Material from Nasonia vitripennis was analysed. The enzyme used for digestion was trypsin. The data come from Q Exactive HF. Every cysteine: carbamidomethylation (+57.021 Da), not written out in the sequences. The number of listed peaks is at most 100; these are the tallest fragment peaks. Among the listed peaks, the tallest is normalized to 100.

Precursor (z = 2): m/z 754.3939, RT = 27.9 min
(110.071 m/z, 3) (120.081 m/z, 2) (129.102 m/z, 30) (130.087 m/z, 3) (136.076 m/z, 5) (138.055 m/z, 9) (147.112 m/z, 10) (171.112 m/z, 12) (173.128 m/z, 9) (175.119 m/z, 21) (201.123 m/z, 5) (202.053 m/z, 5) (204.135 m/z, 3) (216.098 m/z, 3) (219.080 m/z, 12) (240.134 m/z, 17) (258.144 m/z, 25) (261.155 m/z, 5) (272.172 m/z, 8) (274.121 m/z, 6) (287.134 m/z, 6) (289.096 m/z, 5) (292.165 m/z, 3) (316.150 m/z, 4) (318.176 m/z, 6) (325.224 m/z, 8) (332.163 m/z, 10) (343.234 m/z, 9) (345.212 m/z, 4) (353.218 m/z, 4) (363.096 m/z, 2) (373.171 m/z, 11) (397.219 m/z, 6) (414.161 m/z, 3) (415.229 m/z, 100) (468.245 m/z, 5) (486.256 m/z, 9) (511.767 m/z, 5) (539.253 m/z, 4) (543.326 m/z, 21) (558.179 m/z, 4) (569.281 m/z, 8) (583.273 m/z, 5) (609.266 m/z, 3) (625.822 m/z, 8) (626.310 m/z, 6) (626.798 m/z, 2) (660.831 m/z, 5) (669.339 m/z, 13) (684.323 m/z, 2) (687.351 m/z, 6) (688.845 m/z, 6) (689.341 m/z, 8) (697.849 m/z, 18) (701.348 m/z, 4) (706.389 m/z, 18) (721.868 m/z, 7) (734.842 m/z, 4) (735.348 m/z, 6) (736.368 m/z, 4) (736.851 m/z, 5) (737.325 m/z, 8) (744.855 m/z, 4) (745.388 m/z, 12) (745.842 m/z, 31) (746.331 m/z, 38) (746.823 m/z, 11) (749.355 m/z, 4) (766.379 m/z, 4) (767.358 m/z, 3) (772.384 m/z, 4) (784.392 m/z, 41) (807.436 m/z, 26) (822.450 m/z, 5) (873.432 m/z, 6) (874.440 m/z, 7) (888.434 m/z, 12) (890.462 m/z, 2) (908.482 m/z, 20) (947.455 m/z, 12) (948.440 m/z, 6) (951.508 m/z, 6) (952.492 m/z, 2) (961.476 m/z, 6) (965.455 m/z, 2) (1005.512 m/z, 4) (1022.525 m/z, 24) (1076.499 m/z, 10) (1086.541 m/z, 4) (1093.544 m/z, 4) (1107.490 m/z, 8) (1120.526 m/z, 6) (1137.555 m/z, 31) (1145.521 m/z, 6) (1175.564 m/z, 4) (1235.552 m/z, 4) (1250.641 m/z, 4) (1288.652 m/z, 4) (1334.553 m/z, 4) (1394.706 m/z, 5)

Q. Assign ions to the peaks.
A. 147.11 -> y1+ | 204.14 -> y2+ | 261.16 -> y3+ | 318.18 -> y4+ | 415.23 -> y5+ | 543.33 -> y6+ | 706.39 -> y7+ | 807.44 -> y8+ | 908.48 -> y9+ | 1022.53 -> y10+ | 511.77 -> y10++ | 1137.56 -> y11+ | 569.28 -> y11++ | 1250.64 -> y12+ | 625.82 -> y12++ | 669.34 -> y13++ | 1394.71 -> y14+ | 697.85 -> y14++ | 171.11 -> b2+ | 258.14 -> b3+ | 486.26 -> b5+ | 701.35 -> b7+ | 965.46 -> b9+ | 1093.54 -> b10+ | 129.10 -> y1-H2O+ | 130.09 -> y1-NH3+ | 890.46 -> y9-H2O+ | 1120.53 -> y11-NH3+ | 660.83 -> y13-NH3++ | 688.85 -> y14-H2O++ | 689.34 -> y14-NH3++ | 240.13 -> b3-H2O+ | 353.22 -> b4-H2O+ | 468.25 -> b5-H2O+ | 583.27 -> b6-NH3+ | 684.32 -> b7-NH3+ | 784.39 -> b8-H2O+ | 947.46 -> b9-H2O+ | 948.44 -> b9-NH3+ | 745.39 -> prec-H2O++ | 173.13 -> int(SL-CO) | 201.12 -> int(SL) | 216.10 -> int(NT) | 292.17 -> int(YK) | 316.15 -> int(SLD) | 373.17 -> int(GSLD) | 136.08 -> immonium Y

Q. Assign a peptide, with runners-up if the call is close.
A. {"IGSLDNTTYKPGGGK": "near certain"}

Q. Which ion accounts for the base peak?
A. m/z 415.229 is assigned as y5+, that is, the last 5 residues (PGGGK), charge 1+.

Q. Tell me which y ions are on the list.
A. y1, y2, y3, y4, y5, y6, y7, y8, y9, y10, y11, y12, y13 and y14.